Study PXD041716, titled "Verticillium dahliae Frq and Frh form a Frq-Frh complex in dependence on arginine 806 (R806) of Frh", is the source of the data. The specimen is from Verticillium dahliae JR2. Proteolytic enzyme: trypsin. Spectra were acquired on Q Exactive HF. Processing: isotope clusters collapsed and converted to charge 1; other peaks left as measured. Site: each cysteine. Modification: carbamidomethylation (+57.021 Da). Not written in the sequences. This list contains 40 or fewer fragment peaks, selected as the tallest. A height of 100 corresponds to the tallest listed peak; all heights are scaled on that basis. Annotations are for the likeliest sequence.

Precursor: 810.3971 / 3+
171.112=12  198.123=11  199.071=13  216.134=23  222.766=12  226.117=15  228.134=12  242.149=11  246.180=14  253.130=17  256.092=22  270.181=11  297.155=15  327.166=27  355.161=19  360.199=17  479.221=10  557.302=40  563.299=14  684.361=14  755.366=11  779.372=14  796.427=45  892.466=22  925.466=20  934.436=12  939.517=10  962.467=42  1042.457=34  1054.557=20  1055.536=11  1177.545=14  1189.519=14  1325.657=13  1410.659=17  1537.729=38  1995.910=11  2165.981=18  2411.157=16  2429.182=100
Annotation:
- 246.180: y2
- 563.299: y5
- 779.372: y7
- 892.466: y8
- 171.112: b2
- 270.181: b3
- 934.436: b8
- 1177.545: b10
- 1537.729: b13
- 1995.910: b17
- 2165.981: b19-18
- 2429.182: precursor
Putative peptide: GLVQLQQEKDNFVITDESTVK and a calcium ion in place of two protons (+37.947 Da), position not fixed by the fragments
Conf.: low, 40%
Alternatives: something else (low, 60%)
Observed mass: 2428.169 Da